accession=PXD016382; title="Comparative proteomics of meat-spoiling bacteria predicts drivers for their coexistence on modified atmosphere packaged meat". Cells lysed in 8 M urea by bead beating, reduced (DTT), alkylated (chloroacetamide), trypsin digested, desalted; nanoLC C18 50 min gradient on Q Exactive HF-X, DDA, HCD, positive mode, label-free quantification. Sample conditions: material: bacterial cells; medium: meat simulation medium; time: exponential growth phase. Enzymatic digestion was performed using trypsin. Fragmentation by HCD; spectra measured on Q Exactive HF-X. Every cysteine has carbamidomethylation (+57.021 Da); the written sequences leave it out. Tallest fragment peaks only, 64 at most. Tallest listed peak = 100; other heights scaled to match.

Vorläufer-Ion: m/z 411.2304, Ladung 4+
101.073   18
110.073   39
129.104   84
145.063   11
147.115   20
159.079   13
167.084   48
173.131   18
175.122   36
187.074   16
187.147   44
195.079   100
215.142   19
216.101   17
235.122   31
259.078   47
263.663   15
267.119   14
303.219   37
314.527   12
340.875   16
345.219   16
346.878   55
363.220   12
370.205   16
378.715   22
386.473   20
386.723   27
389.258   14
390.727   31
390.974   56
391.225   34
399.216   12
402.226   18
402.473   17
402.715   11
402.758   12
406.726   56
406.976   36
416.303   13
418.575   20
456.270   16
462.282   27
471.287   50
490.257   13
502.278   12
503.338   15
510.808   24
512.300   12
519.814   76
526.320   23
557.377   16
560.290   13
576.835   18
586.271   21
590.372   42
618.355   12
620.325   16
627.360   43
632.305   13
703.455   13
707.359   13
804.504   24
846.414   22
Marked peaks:
175.122	y1+
303.219	y2+
416.303	y3+
503.338	y4+
590.372	y5+
703.455	y6+
804.504	y7+
402.758	y7++
471.287	y8++
314.527	y8+++
519.814	y9++
346.878	y9+++
576.835	y10++
627.360	y11++
418.575	y11+++
456.270	y12+++
462.282	y8-H2O++
510.808	y9-H2O++
618.355	y11-H2O++
259.078	b2-NH3+
586.271	b5-H2O+
101.073	a1+
406.726	prec-H2O++++
406.976	prec-NH3++++
187.147	int. IT-CO
215.142	int. IT
216.101	int. TN
235.122	int. PH
110.073	H immonium
Rank 1: QM(+15.99)ITNPHTISSIKR
Probability: 0.99
Next best: none found
Modified residues: oxidation on M2; Explained intensity: 52%; Bond coverage: 12 of 13; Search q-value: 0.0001; Protein: Chaperone protein DnaK (dnaK, A0A1D2KP24); Residues: 56-69; Protein's organism: Brochothrix thermosphacta